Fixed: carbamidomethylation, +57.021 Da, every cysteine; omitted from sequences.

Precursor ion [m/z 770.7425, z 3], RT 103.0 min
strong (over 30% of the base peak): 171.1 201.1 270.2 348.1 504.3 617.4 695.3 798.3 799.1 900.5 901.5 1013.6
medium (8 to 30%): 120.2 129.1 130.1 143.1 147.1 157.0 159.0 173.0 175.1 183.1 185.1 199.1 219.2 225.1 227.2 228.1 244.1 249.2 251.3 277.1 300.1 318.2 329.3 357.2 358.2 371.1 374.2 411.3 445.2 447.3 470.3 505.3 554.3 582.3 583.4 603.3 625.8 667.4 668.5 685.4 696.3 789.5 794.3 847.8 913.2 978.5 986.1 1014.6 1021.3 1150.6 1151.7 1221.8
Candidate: IGVAEFVPEFAHLPSVLGEGNK
ID confidence: 99%
Chemical formula: C107H164N26O31 | Monoisotopic mass: 2309.2056 Da | Error: +0.0 ppm | Explained intensity: 52% | Bonds covered: 11 of 21 | From protein: Glutamate--tRNA ligase (gltX, A0QUY7) | Order taken from the database: I1-G2, A4-E5, F6-F10, P14-L17, G20-N21
Ions assigned: 147.1 is y1 | 318.2 is y3 | 447.3 is y4 | 504.3 is y5 | 900.5 is y9 | 1013.6 is y10 | 1150.6 is y11 | 1221.8 is y12 | 1021.3 is y19++ | 171.1 is b2 | 270.2 is b3 | 470.3 is b5 | 129.1 is y1-H2O | 244.1 is y2-NH3 | 300.1 is y3-H2O | 143.1 is a2 | 617.4 is y6 or b6 | 798.3 is y15++ or b15++ | 847.8 is y16++ or b16++ | 120.2 is F immonium | 505.3 is y5 isotope | 901.5 is y9 isotope | 1014.6 is y10 isotope | 1151.7 is y11 isotope

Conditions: Sample organism: Mycolicibacterium smegmatis. Conditions of this sample: material: whole cells; medium: Middlebrook 7H9; time: mid-exponential phase (OD600 0.8); genotype: wild type. Proteolysis: trypsin. What were the spectra measured on? Orbitrap Fusion. Fragment tolerance: 0.5 m/z.